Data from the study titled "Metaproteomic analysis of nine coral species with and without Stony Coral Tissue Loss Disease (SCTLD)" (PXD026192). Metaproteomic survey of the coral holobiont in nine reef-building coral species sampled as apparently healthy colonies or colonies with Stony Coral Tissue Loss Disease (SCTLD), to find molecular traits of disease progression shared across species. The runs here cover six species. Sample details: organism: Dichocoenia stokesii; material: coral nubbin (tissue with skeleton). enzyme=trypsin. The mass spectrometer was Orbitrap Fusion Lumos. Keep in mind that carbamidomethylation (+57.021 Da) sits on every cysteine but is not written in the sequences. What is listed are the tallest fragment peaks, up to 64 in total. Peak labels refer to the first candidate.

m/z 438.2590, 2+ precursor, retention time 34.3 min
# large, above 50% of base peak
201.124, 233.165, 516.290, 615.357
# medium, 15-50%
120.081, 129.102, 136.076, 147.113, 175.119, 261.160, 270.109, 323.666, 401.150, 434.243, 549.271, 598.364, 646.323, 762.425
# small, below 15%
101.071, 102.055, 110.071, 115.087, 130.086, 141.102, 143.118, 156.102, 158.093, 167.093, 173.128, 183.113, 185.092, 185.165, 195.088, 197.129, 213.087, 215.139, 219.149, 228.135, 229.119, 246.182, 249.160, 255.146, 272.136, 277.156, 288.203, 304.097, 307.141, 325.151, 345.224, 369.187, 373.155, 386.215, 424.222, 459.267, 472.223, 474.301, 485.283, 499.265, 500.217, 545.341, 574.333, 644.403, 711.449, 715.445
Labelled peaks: y6 (615.357); y5 (516.290); a2 (233.165); imm F (120.081); y7 (762.425); b2 (261.160); y1 (175.119); y4 (459.267); y2-NH3 (272.136); y5-NH3 (499.265); y1-NH3 (158.093); int. GGL (228.135)
Best candidate: LFVGGLNR (confidence 0.50); else IFVGGLNR (confidence 0.50)
Observed mass: 874.503 Da